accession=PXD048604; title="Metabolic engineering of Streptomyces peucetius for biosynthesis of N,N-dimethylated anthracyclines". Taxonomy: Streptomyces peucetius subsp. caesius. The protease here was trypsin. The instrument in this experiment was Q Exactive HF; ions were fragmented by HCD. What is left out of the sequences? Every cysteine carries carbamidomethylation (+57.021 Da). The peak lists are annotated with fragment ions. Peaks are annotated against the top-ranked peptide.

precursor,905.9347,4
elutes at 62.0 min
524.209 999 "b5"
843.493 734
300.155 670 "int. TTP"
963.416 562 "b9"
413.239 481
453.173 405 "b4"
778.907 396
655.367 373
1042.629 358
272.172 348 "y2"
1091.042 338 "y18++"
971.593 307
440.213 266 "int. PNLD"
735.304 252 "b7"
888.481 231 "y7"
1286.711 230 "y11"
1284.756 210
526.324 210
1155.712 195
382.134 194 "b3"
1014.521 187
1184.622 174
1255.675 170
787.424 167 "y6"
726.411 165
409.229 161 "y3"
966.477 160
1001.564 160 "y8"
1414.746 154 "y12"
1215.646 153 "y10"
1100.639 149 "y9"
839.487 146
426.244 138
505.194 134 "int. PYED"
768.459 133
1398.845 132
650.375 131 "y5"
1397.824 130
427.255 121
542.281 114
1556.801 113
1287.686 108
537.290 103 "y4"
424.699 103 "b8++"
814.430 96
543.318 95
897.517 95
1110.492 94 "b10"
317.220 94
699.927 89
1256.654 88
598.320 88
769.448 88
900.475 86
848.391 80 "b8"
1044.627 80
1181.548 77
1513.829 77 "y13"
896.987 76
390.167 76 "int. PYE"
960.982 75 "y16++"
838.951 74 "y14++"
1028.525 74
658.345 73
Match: [Acetyl]-SHDAAPNLDFAGTTPYEDYVQADVLTHLQHPR (high)
Modified residues: acetylation on the N-terminus
Chemical formula: C160H234N44O53
Error: +3.6 ppm
Share of listed intensity explained: 50%
Cleavages seen: 22 of 31
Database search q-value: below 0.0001
Protein: Tryptophan 2,3-dioxygenase (kynA, A0ABY6I8Y1)
Position in protein: 2-33
Neutral mass: 3619.710 Da
Order not shown by the fragments: S1-D3, P6-N7, A11-T14, P15-Y16, E17-D18, P31-R32
Looks chimeric with: AIAPGFAGINLEDISAPR [z=2] - y8 900.475, y9 1014.521, y11 1184.622, y15 1556.801